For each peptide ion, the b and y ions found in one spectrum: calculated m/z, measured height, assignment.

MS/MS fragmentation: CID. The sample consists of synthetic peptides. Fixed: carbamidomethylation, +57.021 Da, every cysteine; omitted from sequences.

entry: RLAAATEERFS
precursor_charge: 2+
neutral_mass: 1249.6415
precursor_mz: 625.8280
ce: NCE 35
ms2:
- [1094.548, 186, "y10"]
- [998.538, 2, "b9"]
- [981.464, 318, "y9"]
- [910.427, 70, "y8"]
- [842.437, 346, "b8"]
- [839.389, 67, "y7"]
- [768.352, 50, "y6"]
- [713.394, 999, "b7"]
- [667.305, 37, "y5"]
- [584.352, 119, "b6"]
- [573.307, 380, "b10(2+)"]
- [538.262, 980, "y4"]
- [499.773, 969, "b9(2+)"]
- [491.235, 127, "y9(2+)"]
- [483.304, 117, "b5"]
- [421.722, 14, "b8(2+)"]
- [420.198, 8, "y7(2+)"]
- [412.267, 52, "b4"]
- [409.219, 276, "y3"]
- [357.201, 10, "b7(2+)"]
- [341.230, 37, "b3"]
- [334.156, 2, "y5(2+)"]
- [270.192, 24, "b2"]
- [253.118, 74, "y2"]
- [242.156, 16, "b5(2+)"]

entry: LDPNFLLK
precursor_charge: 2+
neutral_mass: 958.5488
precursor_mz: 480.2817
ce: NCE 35
ms2:
- [846.472, 20, "y7"]
- [813.451, 16, "b7"]
- [731.445, 915, "y6"]
- [700.366, 9, "b6"]
- [634.392, 7, "y5"]
- [587.282, 3, "b5"]
- [520.349, 4, "y4"]
- [440.214, 2, "b4"]
- [423.740, 15, "y7(2+)"]
- [373.281, 3, "y3"]
- [366.226, 999, "y6(2+)"]
- [326.171, 1, "b3"]
- [260.197, 6, "y2"]
- [229.118, 332, "b2"]
- [147.113, 4, "y1"]

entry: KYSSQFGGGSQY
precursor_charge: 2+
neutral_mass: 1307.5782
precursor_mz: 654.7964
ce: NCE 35
ms2:
- [1180.491, 1, "y11"]
- [1127.512, 242, "b11"]
- [1017.427, 122, "y10"]
- [999.453, 270, "b10"]
- [930.395, 152, "y9"]
- [912.421, 283, "b9"]
- [855.400, 194, "b8"]
- [843.363, 84, "y8"]
- [798.378, 269, "b7"]
- [741.357, 700, "b6"]
- [715.305, 475, "y7"]
- [594.288, 419, "b5"]
- [568.236, 509, "y6"]
- [564.259, 999, "b11(2+)"]
- [511.215, 135, "y5"]
- [500.230, 154, "b10(2+)"]
- [466.230, 267, "b4"]
- [454.193, 77, "y4"]
- [428.203, 40, "b8(2+)"]
- [397.172, 93, "y3"]
- [379.198, 157, "b3"]
- [371.182, 20, "b6(2+)"]
- [310.140, 87, "y2"]
- [292.166, 187, "b2"]

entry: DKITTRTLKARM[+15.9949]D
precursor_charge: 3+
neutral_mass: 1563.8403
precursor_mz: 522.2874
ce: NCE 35
ms2:
- [1128.674, 1, "b10"]
- [1057.636, 1, "b9"]
- [929.541, 7, "b8"]
- [850.445, 6, "y7"]
- [816.457, 6, "b7"]
- [749.397, 5, "y6"]
- [716.409, 6, "b12(2+)"]
- [715.410, 5, "b6"]
- [661.366, 999, "y11(2+)"]
- [642.891, 14, "b11(2+)"]
- [636.313, 36, "y5"]
- [604.824, 473, "y10(2+)"]
- [564.840, 8, "b10(2+)"]
- [559.309, 1, "b5"]
- [554.301, 57, "y9(2+)"]
- [529.322, 5, "b9(2+)"]
- [508.218, 56, "y4"]
- [465.274, 20, "b8(2+)"]
- [458.261, 14, "b4"]
- [437.181, 5, "y3"]
- [425.726, 6, "y7(2+)"]
- [408.732, 3, "b7(2+)"]
- [375.202, 6, "y6(2+)"]
- [358.208, 16, "b6(2+)"]
- [357.213, 84, "b3"]
- [318.660, 7, "y5(2+)"]
- [281.080, 2, "y2"]
- [280.158, 1, "b5(2+)"]
- [244.129, 76, "b2"]
- [179.110, 1, "b3(2+)"]

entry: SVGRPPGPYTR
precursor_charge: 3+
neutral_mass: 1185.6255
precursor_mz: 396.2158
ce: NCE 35
ms2:
- [943.511, 1, "y8"]
- [911.473, 1, "b9"]
- [787.410, 18, "y7"]
- [690.357, 4, "y6"]
- [651.357, 19, "b7"]
- [594.336, 13, "b6"]
- [593.304, 15, "y5"]
- [550.304, 83, "y10(2+)"]
- [536.283, 55, "y4"]
- [506.764, 9, "b10(2+)"]
- [472.259, 98, "y8(2+)"]
- [456.240, 19, "b9(2+)"]
- [439.230, 13, "y3"]
- [400.230, 1, "b4"]
- [374.709, 56, "b8(2+)"]
- [345.682, 25, "y6(2+)"]
- [326.182, 22, "b7(2+)"]
- [297.672, 13, "b6(2+)"]
- [276.167, 9, "y2"]
- [268.645, 59, "y4(2+)"]
- [249.145, 9, "b5(2+)"]
- [244.129, 12, "b3"]
- [220.119, 1, "y3(2+)"]
- [200.619, 9, "b4(2+)"]
- [187.108, 999, "b2"]
- [175.119, 21, "y1"]

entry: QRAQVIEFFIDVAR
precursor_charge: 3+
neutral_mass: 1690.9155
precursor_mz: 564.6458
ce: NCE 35
ms2:
- [1119.595, 31, "b9"]
- [1109.599, 16, "y9"]
- [996.515, 211, "y8"]
- [972.526, 124, "b8"]
- [867.472, 363, "y7"]
- [825.458, 259, "b7"]
- [782.436, 18, "y13(2+)"]
- [759.409, 288, "b13(2+)"]
- [723.891, 425, "b12(2+)"]
- [720.404, 634, "y6"]
- [704.385, 16, "y12(2+)"]
- [696.415, 187, "b6"]
- [674.356, 360, "b11(2+)"]
- [668.867, 15, "y11(2+)"]
- [616.843, 838, "b10(2+)"]
- [604.837, 17, "y10(2+)"]
- [583.331, 235, "b5"]
- [573.336, 999, "y5"]
- [560.301, 1, "b9(2+)"]
- [555.303, 182, "y9(2+)"]
- [498.761, 123, "y8(2+)"]
- [486.767, 547, "b8(2+)"]
- [484.263, 55, "b4"]
- [460.251, 856, "y4"]
- [434.240, 334, "y7(2+)"]
- [413.233, 492, "b7(2+)"]
- [360.706, 138, "y6(2+)"]
- [356.204, 27, "b3"]
- [348.711, 203, "b6(2+)"]
- [345.224, 232, "y3"]
- [292.169, 45, "b5(2+)"]
- [287.171, 29, "y5(2+)"]
- [285.167, 16, "b2"]
- [246.156, 146, "y2"]
- [242.635, 12, "b4(2+)"]
- [178.606, 1, "b3(2+)"]
- [175.119, 45, "y1"]